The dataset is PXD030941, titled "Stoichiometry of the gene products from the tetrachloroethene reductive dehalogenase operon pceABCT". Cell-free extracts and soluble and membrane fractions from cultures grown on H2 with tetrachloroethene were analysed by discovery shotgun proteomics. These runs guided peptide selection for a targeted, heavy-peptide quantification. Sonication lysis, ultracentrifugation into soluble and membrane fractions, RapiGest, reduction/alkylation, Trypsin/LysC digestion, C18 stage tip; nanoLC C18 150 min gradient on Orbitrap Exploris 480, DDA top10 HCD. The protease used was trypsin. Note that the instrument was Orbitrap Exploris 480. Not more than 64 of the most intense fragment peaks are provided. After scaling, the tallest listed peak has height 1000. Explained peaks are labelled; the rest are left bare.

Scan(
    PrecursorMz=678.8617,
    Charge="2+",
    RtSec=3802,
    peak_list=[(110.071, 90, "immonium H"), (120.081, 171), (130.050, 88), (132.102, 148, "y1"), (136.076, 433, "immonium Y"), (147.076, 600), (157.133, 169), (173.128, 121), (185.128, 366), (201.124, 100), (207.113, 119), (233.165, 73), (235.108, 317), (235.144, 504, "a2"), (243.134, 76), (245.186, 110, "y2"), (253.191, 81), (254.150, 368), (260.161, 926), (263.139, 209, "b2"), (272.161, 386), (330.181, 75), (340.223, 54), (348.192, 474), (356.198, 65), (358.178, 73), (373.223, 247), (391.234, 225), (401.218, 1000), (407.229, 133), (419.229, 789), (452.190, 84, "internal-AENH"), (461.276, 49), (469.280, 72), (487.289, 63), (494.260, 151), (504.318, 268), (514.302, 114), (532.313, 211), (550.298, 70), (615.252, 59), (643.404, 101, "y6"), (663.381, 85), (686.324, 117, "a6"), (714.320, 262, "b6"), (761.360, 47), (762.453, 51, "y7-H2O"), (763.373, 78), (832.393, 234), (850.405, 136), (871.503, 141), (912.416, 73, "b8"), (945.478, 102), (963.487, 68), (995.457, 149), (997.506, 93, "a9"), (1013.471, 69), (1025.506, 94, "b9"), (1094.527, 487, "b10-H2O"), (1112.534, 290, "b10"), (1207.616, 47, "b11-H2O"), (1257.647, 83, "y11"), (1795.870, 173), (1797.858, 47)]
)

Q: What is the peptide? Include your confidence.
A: VYAENHPTLSLL 0.99

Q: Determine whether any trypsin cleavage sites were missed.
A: Missed cleavages: none.